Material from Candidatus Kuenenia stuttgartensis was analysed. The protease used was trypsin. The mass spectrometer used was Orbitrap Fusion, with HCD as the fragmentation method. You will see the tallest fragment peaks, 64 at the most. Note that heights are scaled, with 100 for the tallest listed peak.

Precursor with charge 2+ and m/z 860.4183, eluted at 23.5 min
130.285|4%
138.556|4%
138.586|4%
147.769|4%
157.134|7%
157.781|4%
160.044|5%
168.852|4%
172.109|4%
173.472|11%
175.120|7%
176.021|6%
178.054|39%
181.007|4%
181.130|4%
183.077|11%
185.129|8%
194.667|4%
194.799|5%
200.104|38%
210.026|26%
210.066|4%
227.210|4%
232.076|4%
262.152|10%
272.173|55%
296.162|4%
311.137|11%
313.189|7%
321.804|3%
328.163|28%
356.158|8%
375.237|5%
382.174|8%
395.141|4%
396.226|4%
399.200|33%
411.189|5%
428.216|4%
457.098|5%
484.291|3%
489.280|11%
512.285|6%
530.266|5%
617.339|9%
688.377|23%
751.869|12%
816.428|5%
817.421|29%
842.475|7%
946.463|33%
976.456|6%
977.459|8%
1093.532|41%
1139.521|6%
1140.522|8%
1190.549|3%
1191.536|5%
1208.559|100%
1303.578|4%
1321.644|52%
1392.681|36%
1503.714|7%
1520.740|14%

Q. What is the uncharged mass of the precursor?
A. 1718.822 Da, obtained as 2 × (m/z − 1.00728).

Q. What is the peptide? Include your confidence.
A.
- AQQAIDFEEAQNLSR	99%

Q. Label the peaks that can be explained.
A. 157.134 [internal-AI-CO] | 172.109 [a(2)] | 175.120 [y(1)] | 183.077 [b(2)-NH3] | 185.129 [internal-AI] | 200.104 [b(2)] | 262.152 [y(2)] | 311.137 [b(3)-NH3] | 313.189 [internal-QAI] | 328.163 [b(3)] | 375.237 [y(3)] | 382.174 [b(4)-NH3] | 399.200 [b(4)] | 428.216 [internal-QAID] | 484.291 [a(5)] | 489.280 [y(4)] | 512.285 [b(5)] | 617.339 [y(5)] | 688.377 [y(6)] | 751.869 [y(13)-H2O^2] | 817.421 [y(7)] | 946.463 [y(8)] | 1093.532 [y(9)] | 1190.549 [y(10)-H2O] | 1191.536 [y(10)-NH3] | 1208.559 [y(10)] | 1321.644 [y(11)] | 1392.681 [y(12)] | 1503.714 [y(13)-NH3] | 1520.740 [y(13)]

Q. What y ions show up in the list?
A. y1, y2, y3, y4, y5, y6, y7, y8, y9, y10, y11, y12 and y13.

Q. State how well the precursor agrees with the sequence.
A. Referenced to the computed m/z of 860.4185, the error is -0.2 ppm.

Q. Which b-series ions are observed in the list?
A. b2, b3, b4 and b5.